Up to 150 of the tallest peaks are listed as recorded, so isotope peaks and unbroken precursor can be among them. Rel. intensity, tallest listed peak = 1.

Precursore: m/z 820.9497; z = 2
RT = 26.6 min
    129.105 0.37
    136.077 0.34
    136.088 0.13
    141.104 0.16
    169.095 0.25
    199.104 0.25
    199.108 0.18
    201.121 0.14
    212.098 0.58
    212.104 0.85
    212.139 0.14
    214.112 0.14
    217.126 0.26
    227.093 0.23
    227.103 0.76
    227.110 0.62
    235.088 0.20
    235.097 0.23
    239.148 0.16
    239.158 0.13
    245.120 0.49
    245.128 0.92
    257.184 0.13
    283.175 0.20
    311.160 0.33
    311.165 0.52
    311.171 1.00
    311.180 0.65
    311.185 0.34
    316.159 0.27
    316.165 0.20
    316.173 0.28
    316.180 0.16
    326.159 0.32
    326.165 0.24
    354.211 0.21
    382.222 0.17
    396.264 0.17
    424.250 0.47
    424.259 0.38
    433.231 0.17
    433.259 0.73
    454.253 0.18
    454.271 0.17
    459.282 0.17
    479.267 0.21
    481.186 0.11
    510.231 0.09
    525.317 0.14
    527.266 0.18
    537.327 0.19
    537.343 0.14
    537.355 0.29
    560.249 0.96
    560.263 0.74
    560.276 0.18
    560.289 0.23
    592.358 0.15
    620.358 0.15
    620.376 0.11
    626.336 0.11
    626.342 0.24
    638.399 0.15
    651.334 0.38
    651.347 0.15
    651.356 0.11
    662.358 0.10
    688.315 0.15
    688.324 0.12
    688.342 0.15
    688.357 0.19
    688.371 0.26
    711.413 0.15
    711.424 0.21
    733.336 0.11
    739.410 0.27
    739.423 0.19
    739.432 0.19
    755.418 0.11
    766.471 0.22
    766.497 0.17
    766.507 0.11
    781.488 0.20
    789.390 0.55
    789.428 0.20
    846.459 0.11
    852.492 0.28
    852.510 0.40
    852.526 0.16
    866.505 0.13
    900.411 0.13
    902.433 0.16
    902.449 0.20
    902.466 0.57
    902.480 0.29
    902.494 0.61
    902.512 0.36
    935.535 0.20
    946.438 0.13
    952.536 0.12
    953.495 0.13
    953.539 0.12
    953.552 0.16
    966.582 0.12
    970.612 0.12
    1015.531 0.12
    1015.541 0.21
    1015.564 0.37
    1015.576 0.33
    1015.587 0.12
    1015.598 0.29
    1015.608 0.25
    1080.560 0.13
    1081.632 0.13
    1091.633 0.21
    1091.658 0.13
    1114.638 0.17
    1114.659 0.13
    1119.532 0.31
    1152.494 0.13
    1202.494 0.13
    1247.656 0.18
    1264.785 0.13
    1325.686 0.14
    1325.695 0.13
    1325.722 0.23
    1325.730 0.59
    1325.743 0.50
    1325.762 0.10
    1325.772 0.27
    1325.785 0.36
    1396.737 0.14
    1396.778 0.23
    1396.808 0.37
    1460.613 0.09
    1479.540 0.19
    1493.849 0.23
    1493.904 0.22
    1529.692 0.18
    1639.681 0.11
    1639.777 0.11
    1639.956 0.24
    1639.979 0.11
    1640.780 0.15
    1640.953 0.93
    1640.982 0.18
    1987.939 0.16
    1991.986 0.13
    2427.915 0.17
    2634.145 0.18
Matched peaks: y2 = 235.088; b2 = 245.128; b3 = 316.165; b5-NH3 = 510.231; b5 = 527.266; y5 = 560.263; b6 = 626.342; y6 = 688.357; a7 = 711.413; b7 = 739.410; y7 = 789.390; b8 = 852.492; y8 = 902.480; b9-H2O = 935.535; b9 = 953.552; y9 = 1015.564; b10 = 1081.632; y10 = 1114.638; y12 = 1325.730; y13 = 1396.778; b14 = 1493.849
Peptide: FPAPNVILTKPEVSE [0.99]
Chemical formula: C76H121N17O23; Calculated monoisotopic mass: 1639.8821 Da; Precursor mass error: +1.7 ppm; Share of listed intensity explained: 17%; From protein: Intercellular adhesion molecule 1 (ICAM1, P05362); Observed mass: 1639.885 Da; Stretches of unproven order: F1-P2, P4-N5, P11-V13

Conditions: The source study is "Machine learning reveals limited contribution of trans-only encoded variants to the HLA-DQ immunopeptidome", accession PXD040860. Sample from Homo sapiens. Recorded for this sample: run type: fraction series; strain: IHW09031; material: HLA-homozygous B lymphoblastoid cells; medium: RPMI with 15% fetal bovine serum and sodium pyruvate; extract: HLA-DQ-bound peptides (SPVL3 antibody affinity eluate); fraction: RP-HPLC fraction 22. The peptides were measured without protease digestion. Analysis was carried out on TripleTOF 5600.